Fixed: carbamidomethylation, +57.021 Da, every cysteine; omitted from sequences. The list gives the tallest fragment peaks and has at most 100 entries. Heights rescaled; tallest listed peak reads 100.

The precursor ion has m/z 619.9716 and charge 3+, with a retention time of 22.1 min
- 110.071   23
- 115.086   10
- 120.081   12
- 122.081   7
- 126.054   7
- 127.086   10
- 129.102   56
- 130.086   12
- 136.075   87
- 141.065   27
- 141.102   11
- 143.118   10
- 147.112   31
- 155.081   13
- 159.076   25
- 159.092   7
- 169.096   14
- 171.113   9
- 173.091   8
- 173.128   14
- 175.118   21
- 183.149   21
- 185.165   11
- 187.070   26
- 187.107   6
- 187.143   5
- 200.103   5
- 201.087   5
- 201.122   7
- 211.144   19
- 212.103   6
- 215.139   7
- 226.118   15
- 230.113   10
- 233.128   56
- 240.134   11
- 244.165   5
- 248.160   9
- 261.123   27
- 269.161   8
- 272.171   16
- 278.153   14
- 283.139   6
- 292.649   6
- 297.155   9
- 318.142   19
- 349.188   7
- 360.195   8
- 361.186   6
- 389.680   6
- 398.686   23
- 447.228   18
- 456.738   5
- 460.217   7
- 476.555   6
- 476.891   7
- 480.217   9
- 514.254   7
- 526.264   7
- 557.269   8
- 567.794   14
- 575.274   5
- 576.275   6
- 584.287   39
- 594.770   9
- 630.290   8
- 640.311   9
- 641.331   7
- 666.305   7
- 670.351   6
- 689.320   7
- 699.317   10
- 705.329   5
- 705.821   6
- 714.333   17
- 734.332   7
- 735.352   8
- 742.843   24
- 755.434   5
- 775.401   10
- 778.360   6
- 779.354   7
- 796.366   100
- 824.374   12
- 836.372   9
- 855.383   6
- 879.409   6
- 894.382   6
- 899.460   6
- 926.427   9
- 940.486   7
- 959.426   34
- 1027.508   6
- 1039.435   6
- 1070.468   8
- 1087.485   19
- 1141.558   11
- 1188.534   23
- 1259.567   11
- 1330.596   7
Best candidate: IPYGPAATQYPDHSANR [90%]
Modified residues: none; Chemical formula: C82H120N24O26; Intensity explained: 64%; Precursor neutral mass: 1856.893 Da
Fragment ions: imm H 110.071, internal GP-CO 127.086, imm Y 136.075, internal SA-H2O 141.065, internal PA-CO 141.102, internal GP 155.081, internal SA 159.076, internal PA 169.096, internal AT 173.091, y1 175.118, a2 183.149, b2 211.144, internal TQ-H2O 212.103, internal GPA 226.118, internal TQ 230.113, internal PY-CO 233.128, internal PAA 240.134, internal PY 261.123, y5(2+) 292.649, internal GPAA 297.155, internal PYG 318.142, y3 360.195, y7-H2O(2+) 389.680, y7(2+) 398.686, y4 447.228, y8(2+) 480.217, internal PYGPAA 557.269, y5 584.287, y10(2+) 594.770, y11(2+) 630.290, b7 670.351, y6 699.317, y13-H2O(2+) 705.329, y13-NH3(2+) 705.821, y13(2+) 714.333, y14-NH3(2+) 734.332, y14(2+) 742.843, y7-H2O 778.360, y7 796.366, y15(2+) 824.374, b9 899.460, y8 959.426, y9-NH3 1070.468, y9 1087.485, b11-H2O 1141.558, y10 1188.534, y11 1259.567, y12 1330.596

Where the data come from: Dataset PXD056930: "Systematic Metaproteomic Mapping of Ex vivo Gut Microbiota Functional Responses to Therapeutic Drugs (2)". Recorded for this sample: organism: human gut metagenome; material: feces (ex vivo cultured gut microbiota). The protein sample was treated with trypsin for digestion. Run on Orbitrap Exploris 480, fragmented with HCD.